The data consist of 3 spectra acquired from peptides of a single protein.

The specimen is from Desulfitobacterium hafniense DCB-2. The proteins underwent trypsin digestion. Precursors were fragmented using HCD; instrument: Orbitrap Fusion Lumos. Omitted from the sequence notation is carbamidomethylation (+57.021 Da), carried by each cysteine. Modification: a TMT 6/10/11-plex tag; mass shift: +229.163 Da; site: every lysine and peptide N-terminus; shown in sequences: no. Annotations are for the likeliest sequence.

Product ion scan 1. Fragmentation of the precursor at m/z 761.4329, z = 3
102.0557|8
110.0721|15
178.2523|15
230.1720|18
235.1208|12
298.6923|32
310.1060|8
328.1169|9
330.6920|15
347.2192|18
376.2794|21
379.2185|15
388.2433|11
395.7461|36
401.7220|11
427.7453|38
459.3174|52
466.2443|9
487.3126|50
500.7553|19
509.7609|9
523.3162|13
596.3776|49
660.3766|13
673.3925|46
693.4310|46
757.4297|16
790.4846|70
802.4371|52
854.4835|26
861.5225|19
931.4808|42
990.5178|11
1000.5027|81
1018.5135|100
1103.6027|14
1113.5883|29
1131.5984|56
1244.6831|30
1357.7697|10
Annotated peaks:
* 102.0557 = imm E
* 110.0721 = imm H
* 230.1720 = whole tag
* 235.1208 = int PH
* 298.6923 = y3-CH4SO++
* 330.6920 = y3++
* 347.2192 = y4-CH4SO++
* 376.2794 = y1
* 379.2185 = y4++
* 388.2433 = b2
* 395.7461 = y5-CH4SO++
* 427.7453 = y5++
* 459.3174 = a3
* 487.3126 = b3
* 523.3162 = y2
* 596.3776 = y3-CH4SO
* 660.3766 = y3
* 673.3925 = b4
* 693.4310 = y4-CH4SO
* 757.4297 = y4
* 790.4846 = y5-CH4SO
* 802.4371 = b5
* 854.4835 = y5
* 861.5225 = y6-CH4SO
* 931.4808 = b6
* 990.5178 = a7
* 1000.5027 = b7-H2O
* 1018.5135 = b7
* 1103.6027 = a8
* 1113.5883 = b8-H2O
* 1131.5984 = b8
* 1244.6831 = b9
* 1357.7697 = b10
Possible identities:
- GTVWEESIILAPPHM(+15.99)K, 99%

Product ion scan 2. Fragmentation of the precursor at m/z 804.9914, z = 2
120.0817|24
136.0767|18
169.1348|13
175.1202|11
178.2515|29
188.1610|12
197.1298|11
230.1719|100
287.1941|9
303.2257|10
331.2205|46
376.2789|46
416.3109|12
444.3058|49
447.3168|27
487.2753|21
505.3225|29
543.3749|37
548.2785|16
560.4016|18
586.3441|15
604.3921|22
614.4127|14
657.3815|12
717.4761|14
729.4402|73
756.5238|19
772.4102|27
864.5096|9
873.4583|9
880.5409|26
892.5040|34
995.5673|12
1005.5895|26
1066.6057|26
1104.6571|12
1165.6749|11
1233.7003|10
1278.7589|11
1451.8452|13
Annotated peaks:
* 136.0767 = imm Y
* 230.1719 = whole tag
* 303.2257 = a1
* 331.2205 = b1
* 376.2789 = y1
* 416.3109 = a2
* 444.3058 = b2
* 505.3225 = y2
* 543.3749 = b3
* 604.3921 = y3
* 614.4127 = b4
* 717.4761 = y4
* 729.4402 = b5
* 864.5096 = a6
* 880.5409 = y5
* 892.5040 = b6
* 995.5673 = y6
* 1005.5895 = b7
* 1066.6057 = y7
* 1104.6571 = b8
* 1165.6749 = y8
* 1233.7003 = b9
* 1278.7589 = y9
Possible identities:
- TLVADYLVEK, 99%

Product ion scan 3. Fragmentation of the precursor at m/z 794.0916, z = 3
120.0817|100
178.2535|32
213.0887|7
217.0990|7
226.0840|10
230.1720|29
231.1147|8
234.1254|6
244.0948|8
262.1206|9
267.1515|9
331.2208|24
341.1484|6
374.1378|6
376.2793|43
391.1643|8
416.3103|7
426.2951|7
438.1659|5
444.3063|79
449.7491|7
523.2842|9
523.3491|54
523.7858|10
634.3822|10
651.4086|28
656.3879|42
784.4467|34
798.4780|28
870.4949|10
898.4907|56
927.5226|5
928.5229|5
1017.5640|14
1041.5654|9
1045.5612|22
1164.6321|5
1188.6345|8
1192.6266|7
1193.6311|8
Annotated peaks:
* 120.0817 = imm F
* 213.0887 = int PD
* 230.1720 = whole tag
* 234.1254 = int NF-CO
* 244.0948 = int DQ
* 262.1206 = int NF
* 331.2208 = b1
* 341.1484 = int PDQ
* 376.2793 = y1
* 391.1643 = int FNE
* 416.3103 = a2
* 426.2951 = b2-H2O
* 444.3063 = b2
* 523.3491 = y2
* 634.3822 = y3-NH3
* 651.4086 = y3
* 656.3879 = b4
* 784.4467 = b5
* 798.4780 = y4
* 870.4949 = a6
* 898.4907 = b6
* 927.5226 = y5
* 928.5229 = y5 isotope
* 1017.5640 = a7
* 1041.5654 = y6
* 1045.5612 = b7
* 1164.6321 = a8
* 1188.6345 = y7
* 1192.6266 = b8
* 1193.6311 = b8 isotope
Possible identities:
- TLPDQNFFFNEFQFK, 99%

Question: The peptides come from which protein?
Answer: DEAD/DEAH box helicase domain protein (Dhaf_3073, B8G035).

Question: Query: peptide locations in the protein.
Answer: TLVADYLVEK (51-60), GTVWEESIILAPPHMK (148-163), TLPDQNFFFNEFQFK (578-592).

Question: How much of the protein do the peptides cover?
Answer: Residues covered: 41; residues in the protein: 762; coverage: 5%.